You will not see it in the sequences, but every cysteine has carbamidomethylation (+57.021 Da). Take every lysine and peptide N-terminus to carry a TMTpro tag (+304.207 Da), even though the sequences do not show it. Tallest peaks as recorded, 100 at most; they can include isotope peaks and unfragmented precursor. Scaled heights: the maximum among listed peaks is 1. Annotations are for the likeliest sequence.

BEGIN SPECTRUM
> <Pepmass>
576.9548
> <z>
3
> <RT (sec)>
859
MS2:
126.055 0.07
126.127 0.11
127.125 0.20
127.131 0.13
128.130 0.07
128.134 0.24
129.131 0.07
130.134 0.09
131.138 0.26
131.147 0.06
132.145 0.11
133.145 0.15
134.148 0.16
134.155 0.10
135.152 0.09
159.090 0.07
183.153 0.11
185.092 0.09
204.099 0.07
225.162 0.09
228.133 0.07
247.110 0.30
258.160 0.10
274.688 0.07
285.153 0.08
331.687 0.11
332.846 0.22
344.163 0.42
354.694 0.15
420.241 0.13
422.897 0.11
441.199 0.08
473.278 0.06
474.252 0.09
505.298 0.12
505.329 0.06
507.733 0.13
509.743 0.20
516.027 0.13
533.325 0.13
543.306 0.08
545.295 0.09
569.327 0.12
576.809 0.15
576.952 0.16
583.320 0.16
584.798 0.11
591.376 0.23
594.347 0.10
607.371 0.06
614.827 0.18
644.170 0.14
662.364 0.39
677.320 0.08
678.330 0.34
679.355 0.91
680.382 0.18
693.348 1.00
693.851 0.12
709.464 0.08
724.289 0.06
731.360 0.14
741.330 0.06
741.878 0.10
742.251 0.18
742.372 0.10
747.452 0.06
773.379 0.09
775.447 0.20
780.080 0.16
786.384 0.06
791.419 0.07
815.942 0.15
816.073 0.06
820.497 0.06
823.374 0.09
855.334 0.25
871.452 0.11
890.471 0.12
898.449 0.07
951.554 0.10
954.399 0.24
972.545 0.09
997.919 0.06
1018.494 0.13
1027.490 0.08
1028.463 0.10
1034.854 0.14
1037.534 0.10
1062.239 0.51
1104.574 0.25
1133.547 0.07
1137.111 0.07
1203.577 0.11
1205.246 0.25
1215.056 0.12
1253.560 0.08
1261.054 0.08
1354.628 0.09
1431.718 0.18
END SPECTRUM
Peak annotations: 344.163 y3; 662.364 b3; 247.110 y2; 131.138 reporter; 855.334 y7; 128.134 reporter; 954.399 y8; 775.447 b4; 127.125 reporter; 742.251 y6; 576.952 parent^3; 134.148 reporter; 133.145 reporter; 127.131 reporter; 420.241 b1; 533.325 b2; 132.145 reporter; 126.127 reporter; 134.155 reporter; 135.152 reporter; 130.134 reporter; 129.131 reporter; 128.130 reporter; 747.452 a4; 131.147 reporter; 505.329 a2
Putative peptide: DLEIVLCSEPPM, carrying a sodium ion in place of a proton (+21.982 Da) at an undetermined site - 0.90
Organism: Homo sapiens

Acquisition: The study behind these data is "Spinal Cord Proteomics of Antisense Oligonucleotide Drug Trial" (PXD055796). Sample source (organism): Homo sapiens. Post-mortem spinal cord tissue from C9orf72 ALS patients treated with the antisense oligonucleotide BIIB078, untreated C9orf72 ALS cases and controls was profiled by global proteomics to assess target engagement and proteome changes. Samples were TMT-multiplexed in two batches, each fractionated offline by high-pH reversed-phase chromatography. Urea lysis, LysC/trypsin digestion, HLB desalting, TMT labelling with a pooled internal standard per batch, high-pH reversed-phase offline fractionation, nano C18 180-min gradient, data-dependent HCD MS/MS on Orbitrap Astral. Recorded for this sample: run type: fraction series; material: spinal cord tissue; extract: high-pH reversed-phase peptide fraction; fraction: 62. Enzyme: trypsin. Mass spectrometer Orbitrap Astral, fragmentation HCD.